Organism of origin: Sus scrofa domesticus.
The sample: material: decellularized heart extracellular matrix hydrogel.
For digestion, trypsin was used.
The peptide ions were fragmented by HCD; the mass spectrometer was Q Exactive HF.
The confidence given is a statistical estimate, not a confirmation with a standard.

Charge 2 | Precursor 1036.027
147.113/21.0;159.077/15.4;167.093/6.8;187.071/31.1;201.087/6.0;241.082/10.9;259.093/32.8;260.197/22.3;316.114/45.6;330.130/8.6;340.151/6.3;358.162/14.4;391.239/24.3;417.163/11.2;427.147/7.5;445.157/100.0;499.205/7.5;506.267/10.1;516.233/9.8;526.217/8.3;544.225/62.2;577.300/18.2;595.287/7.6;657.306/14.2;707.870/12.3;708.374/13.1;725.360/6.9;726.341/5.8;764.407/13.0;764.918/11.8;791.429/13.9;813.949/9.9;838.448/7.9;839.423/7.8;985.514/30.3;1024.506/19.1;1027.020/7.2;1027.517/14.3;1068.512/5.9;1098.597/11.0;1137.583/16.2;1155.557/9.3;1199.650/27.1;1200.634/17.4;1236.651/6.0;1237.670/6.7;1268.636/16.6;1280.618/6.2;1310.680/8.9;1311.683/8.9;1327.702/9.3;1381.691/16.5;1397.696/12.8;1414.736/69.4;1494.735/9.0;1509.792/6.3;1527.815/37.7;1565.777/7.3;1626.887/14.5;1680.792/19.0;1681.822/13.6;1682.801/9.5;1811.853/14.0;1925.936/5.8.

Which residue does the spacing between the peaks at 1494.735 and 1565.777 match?
The peaks are 71.042 apart, matching alanine (A) with residue mass 71.037.

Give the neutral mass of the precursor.
Taking the proton mass 1.00728 off the m/z and then multiplying by 2 gives 2070.039 Da.

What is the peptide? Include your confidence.
DAEEVISQTIH[Carbamidomethyl]TIADMIK, probability 90%

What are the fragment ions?
147.113 (y1) | 159.077 (a2) | 187.071 (b2) | 201.087 (internal-AE) | 241.082 (internal-EE-H2O) | 259.093 (internal-EE) | 260.197 (y2) | 316.114 (b3) | 330.130 (internal-AEE) | 340.151 (internal-EEV-H2O) | 358.162 (internal-EEV) | 391.239 (y3) | 417.163 (a4) | 427.147 (b4-H2O) | 445.157 (b4) | 506.267 (y4) | 516.233 (a5) | 526.217 (b5-H2O) | 544.225 (b5) | 577.300 (y5) | 657.306 (b6) | 707.870 (y12++) | 708.374 (y12++ isotope) | 726.341 (b7-H2O) | 764.407 (y13++) | 791.429 (y7) | 813.949 (y14++) | 985.514 (y8) | 1027.020 (parent-H2O++) | 1027.517 (parent-NH3++) | 1068.512 (b10-H2O) | 1098.597 (y9) | 1199.650 (y10) | 1280.618 (b11) | 1310.680 (y11-NH3) | 1311.683 (y11-NH3 isotope) | 1327.702 (y11) | 1397.696 (y12-NH3) | 1414.736 (y12) | 1494.735 (b13) | 1509.792 (y13-H2O) | 1527.815 (y13) | 1565.777 (b14) | 1626.887 (y14) | 1680.792 (b15) | 1811.853 (b16)